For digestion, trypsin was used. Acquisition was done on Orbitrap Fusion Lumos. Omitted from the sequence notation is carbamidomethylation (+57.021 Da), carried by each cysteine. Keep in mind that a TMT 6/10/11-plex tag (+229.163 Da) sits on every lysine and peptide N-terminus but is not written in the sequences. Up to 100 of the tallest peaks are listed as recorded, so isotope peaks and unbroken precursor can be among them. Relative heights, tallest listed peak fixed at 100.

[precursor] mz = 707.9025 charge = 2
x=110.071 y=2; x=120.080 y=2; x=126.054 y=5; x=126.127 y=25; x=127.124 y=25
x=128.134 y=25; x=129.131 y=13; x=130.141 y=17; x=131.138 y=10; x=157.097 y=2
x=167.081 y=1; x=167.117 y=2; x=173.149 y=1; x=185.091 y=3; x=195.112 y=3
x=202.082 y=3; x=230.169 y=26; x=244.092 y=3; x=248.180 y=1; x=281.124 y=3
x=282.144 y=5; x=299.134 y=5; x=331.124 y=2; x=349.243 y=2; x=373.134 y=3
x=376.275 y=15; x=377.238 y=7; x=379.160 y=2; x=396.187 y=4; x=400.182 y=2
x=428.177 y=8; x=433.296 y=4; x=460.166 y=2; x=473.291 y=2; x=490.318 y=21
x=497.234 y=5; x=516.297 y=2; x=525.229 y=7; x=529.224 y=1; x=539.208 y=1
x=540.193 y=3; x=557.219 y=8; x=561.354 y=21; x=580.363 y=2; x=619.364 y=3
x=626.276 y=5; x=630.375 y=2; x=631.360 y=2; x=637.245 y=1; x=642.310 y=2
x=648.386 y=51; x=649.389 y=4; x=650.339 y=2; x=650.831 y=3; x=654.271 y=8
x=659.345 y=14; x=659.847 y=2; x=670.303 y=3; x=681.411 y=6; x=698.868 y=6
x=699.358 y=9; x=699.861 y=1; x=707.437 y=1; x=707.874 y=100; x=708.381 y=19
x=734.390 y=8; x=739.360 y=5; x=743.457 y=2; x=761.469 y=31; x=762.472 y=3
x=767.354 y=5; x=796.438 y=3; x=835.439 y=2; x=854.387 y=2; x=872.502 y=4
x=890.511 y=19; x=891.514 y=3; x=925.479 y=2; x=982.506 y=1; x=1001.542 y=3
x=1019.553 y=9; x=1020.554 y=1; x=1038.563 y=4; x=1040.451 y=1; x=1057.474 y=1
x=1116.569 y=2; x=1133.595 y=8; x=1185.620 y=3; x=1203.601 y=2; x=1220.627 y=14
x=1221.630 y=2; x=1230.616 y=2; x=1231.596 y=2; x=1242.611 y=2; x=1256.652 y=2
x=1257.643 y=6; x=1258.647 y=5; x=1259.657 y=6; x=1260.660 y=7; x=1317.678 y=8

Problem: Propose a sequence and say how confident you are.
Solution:
* FLEDTFGK, 0.99

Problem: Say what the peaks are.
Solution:
y1: 376.275
y2: 433.296
y3: 580.363
y4: 681.411
y5: 796.438
y6: 925.479
y7: 1038.563
b1: 377.238
b2: 490.318
b3: 619.364
b4: 734.390
b5: 835.439
b6: 982.506
a1: 349.243
imm. F: 120.080
whole tag: 230.169
tag reporter: 126.127
tag reporter: 127.124
tag reporter: 128.134
tag reporter: 129.131
tag reporter: 130.141
tag reporter: 131.138

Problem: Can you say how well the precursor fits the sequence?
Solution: That is an error of -0.4 ppm, since the calculated m/z is 707.9028.

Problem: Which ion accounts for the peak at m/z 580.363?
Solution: The annotation at m/z 580.363 is y3, which stands for the last 3 residues (FGK), charge 1+.

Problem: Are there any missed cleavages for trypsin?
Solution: Zero.